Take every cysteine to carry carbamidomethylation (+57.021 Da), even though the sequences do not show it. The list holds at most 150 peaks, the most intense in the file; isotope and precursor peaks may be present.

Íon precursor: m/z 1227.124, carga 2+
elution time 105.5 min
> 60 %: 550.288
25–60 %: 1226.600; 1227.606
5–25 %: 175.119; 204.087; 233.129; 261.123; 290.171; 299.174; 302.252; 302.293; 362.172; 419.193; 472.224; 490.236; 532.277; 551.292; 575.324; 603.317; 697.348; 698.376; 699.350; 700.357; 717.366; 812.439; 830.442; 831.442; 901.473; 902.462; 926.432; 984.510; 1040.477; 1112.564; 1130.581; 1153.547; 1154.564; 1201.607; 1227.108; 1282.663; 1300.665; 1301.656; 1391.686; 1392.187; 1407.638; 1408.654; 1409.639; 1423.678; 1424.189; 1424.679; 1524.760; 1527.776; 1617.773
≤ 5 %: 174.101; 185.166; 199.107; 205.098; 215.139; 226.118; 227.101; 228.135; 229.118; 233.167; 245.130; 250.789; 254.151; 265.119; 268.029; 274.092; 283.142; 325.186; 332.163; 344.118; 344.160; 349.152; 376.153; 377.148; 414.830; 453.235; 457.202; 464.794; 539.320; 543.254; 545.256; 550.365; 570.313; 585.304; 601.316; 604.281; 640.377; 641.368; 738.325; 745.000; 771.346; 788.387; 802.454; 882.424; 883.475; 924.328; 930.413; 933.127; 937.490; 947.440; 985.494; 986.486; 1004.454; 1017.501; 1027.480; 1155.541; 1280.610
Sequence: LAM(ox)SAIGGIATQAVLNGGDFPYTGL
P(correct): 99%
Chemical formula: C109H173N27O35S | Calculated monoisotopic mass: 2452.2308 Da | Share of listed intensity explained: 54% | Cleavages seen: 16 of 24 | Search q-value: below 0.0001 | Taxon: Ectocarpus siliculosus | Stretches of unproven order: L1-M3, T11-Q12, G17-D19, T23-L25
Fragment annotation: 228.135 = internal LN, 233.129 = internal PY-CO, 245.130 = internal FP, 261.123 = internal PY, 265.119 = internal YT, 290.171 = y3, 332.163 = b3, 344.118 = internal NGGD, 344.160 = internal PYT-H2O, 362.172 = internal PYT, 377.148 = internal AM(ox)SA, 419.193 = b4, 453.235 = y4, 472.224 = b5-H2O, 490.236 = b5, 532.277 = y5-H2O, 539.320 = b6-CH4SO, 550.288 = y5, 551.292 = y5 13C, 575.324 = a6, 585.304 = b6-H2O, 603.317 = b6, 697.348 = y6, 699.350 = b8-H2O, 717.366 = b8, 812.439 = b9-H2O, 830.442 = b9, 831.442 = b9 13C, 883.475 = b10-H2O, 901.473 = b10, 926.432 = y9, 984.510 = b11-H2O, 1040.477 = y10, 1112.564 = b12-H2O, 1130.581 = b12, 1153.547 = y11, 1201.607 = b13, 1282.663 = b14-H2O, 1300.665 = b14

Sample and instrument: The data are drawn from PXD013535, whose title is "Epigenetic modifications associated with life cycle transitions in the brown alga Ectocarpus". The biological source of the sample is Ectocarpus siliculosus. Conditions of this sample: strain: Ec32; material: histones from isolated nuclei; extract: acid-extracted histones, SDS-PAGE gel band, protease digest. Protein digestion was performed with trypsin. Instrument = Q Exactive HF-X; fragmentation = HCD.